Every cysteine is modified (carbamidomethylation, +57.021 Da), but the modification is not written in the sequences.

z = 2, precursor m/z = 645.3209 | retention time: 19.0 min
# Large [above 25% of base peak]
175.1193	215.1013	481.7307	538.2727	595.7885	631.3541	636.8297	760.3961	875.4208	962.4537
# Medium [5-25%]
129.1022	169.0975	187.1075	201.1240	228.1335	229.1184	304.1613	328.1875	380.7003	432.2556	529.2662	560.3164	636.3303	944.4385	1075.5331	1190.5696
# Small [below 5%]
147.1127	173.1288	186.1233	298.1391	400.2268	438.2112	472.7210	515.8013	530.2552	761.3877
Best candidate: VDISDEAQKER
Confidence: about even
Alternatives: VDLSDEAQKER (about even)
The I/L forms fit the peaks equally well.
Precursor neutral mass: 1288.627 Da
Ion assignments, assuming the first:
mz,ion
173.1288,int. IS-28
175.1193,y1
187.1075,a2
201.1240,int. IS
215.1013,b2
229.1184,int. DI
304.1613,y2
328.1875,b3
380.7003,y6^2
432.2556,y3
438.2112,y7^2
472.7210,y8-18^2
481.7307,y8^2
529.2662,y9-18^2
538.2727,y9^2
560.3164,y4
595.7885,y10^2
631.3541,y5
760.3961,y6
875.4208,y7
944.4385,y8-18
962.4537,y8
1075.5331,y9
1190.5696,y10

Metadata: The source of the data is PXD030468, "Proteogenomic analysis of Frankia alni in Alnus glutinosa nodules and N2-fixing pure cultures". Sample conditions: organism: Frankia alni; strain: ACN14a. Protein digestion was performed with trypsin. Tandem mass spectra were obtained on Q Exactive HF.